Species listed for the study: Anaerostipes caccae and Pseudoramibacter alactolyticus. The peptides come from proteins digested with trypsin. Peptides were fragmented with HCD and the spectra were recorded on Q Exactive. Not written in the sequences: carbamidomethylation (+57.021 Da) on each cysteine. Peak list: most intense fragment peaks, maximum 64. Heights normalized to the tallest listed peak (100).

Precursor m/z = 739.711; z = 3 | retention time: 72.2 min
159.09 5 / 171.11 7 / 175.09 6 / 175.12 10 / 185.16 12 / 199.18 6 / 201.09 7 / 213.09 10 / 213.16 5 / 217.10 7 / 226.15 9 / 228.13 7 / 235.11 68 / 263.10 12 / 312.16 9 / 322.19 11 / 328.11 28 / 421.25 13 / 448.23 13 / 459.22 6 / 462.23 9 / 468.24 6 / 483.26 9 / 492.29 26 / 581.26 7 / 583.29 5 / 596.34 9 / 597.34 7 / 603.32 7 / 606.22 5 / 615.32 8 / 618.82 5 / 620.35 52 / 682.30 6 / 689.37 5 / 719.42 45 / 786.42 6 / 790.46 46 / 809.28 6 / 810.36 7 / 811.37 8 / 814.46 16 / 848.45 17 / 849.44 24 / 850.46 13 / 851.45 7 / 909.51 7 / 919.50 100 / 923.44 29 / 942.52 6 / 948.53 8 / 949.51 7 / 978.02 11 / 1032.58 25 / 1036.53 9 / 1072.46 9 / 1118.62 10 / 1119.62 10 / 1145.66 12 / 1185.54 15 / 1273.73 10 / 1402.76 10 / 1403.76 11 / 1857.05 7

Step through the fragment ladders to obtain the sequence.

The precursor at m/z 739.711, charge 3+, has a neutral mass of 2216.111 Da.

y ions, from the C-terminus, starting at water plus a proton (19.018):
y1 175.12: +156.10 = R
y2 322.19: +147.07 = F
y3 421.25: +99.06 = V
y4 492.29: +71.04 = A
y5 620.35: +128.06 = Q
y6 719.42: +99.07 = V
y7 790.46: +71.04 = A
y8 919.50: +129.04 = E
y9 1032.58: +113.08 = L/I
y10 1145.66: +113.08 = L/I
y11 1273.73: +128.07 = Q
y12 1402.76: +129.03 = E
Taking the last y ion from MH+ leaves 814.36 = a gap, left open

The b ladder begins at 1.007 (a proton) and is read from the N-terminus:
b2 263.10: +262.09 = a gap that may be D + F, or M + M (this step gives no order)
b ion 1072.46: +809.36 = a gap, left open
b ion 1185.54: +113.08 = L/I

From b 263.10, y 1402.76 and the neutral mass: 552.27 = a gap, left open

Reading, N- to C-terminus: {262.09}{552.27}EQLLEAVQAVFR (unresolved stretches are given as masses). Each L may be isoleucine.

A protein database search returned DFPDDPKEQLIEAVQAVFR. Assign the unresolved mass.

DF accounts for the 262.09 gap (calc. 262.095).
PDDPK accounts for the 552.27 gap (calc. 552.254).
Whole peptide: calculated 2216.111 Da, measured 2216.111.

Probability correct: 0.99
Fragment ions: 919.50 -> y8 | 235.11 -> a2 | 620.35 -> y5 | 790.46 -> y7 | 719.42 -> y6 | 328.11 -> int(PDD) | 492.29 -> y4 | 1032.58 -> y9 | 814.46 -> y14++ | 1185.54 -> b10 | 421.25 -> y3 | 263.10 -> b2 | 1145.66 -> y10 | 322.19 -> y2 | 1403.76 -> y12 isotope | 978.02 -> y17++ | 1402.76 -> y12 | 175.12 -> y1 | 1273.73 -> y11 | 213.09 -> int(PD) | 226.15 -> int(PK) | 1072.46 -> b9 | 483.26 -> int(PKEQ) | 596.34 -> int(PKEQL) | 201.09 -> int(EA) | 228.13 -> int(VQ) | 171.11 -> int(AV) | 603.32 -> y5-NH3 | 682.30 -> int(PDDPKE)